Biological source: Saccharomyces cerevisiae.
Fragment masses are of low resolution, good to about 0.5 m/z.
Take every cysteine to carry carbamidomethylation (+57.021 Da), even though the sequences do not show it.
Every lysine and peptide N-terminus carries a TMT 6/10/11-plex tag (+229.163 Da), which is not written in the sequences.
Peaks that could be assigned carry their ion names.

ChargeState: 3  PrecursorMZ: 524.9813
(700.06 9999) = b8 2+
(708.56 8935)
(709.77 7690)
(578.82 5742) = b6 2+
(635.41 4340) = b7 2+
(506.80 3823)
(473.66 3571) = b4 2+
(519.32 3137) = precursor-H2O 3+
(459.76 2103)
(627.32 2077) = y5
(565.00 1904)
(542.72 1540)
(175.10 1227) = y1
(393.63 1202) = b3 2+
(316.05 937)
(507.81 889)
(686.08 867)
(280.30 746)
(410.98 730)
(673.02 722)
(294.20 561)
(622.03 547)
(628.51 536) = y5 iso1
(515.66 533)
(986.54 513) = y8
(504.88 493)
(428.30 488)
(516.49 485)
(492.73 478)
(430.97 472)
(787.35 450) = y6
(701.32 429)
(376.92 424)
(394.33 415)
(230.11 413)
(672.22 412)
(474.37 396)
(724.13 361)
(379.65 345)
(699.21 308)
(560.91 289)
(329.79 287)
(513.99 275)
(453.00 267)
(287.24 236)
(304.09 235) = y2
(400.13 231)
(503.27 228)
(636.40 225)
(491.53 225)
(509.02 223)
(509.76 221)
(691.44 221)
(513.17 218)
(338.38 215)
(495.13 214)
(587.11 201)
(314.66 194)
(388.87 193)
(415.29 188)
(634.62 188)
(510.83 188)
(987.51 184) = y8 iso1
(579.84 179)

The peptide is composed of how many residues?
Residue count: 9.

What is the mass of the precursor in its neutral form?
Applying (m/z − 1.00728) × 3 yields 1571.922 Da.

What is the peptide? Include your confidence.
1. KAQCPIIER: almost certain, 99%

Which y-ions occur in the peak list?
y1, y2, y5, y6 and y8.

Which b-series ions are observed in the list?
b3, b4, b6, b7 and b8.

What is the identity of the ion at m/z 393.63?
m/z 393.63 is assigned as b3 2+, that is, the first 3 residues (KAQ), charge 2+.